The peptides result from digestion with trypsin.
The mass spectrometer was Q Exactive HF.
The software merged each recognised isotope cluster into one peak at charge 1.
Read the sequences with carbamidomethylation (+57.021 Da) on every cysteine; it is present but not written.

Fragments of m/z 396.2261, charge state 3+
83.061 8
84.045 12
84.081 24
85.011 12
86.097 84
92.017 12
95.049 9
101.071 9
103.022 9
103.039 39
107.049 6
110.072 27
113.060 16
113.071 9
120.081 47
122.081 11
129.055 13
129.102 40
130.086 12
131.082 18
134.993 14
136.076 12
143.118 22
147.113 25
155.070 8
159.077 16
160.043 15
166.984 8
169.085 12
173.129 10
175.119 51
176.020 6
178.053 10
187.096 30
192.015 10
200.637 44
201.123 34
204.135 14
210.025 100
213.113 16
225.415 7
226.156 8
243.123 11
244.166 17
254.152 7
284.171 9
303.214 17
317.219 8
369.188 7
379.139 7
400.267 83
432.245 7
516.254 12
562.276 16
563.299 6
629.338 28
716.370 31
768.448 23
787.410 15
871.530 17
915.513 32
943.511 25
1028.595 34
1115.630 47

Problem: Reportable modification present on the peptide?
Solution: No modifications to list.

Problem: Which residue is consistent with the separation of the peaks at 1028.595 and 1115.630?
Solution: The separation is 87.035, consistent with serine (S) at residue mass 87.032.

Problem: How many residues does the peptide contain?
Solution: A total of 10 residues.

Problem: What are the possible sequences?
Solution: ASLFPRDPKR
P(correct): 0.99

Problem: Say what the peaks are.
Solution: 84.081 = Imm-K-NH3, 86.097 = Imm-L/I, 120.081 = Imm-F, 131.082 = a(2), 159.077 = b(2), 175.119 = y(1), 200.637 = y(3)++, 244.166 = a(3), 254.152 = b(3)-H2O, 303.214 = y(2), 369.188 = int PRD, 400.267 = y(3), 516.254 = int FPRD, 768.448 = y(6), 787.410 = b(7), 915.513 = y(7), 1028.595 = y(8), 1115.630 = y(9)

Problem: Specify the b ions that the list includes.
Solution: b2 and b7.

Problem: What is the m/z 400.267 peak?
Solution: Ion: y(3). m/z: 400.267. Corresponds to the last 3 residues (PKR), charge 1+.

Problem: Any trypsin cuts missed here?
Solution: Missed cleavage count: 2; located after R6 and K9.

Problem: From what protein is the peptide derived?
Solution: Aspartate--tRNA ligase, cytoplasmic (DPS1, P04802, Saccharomyces cerevisiae), residues 545 to 554.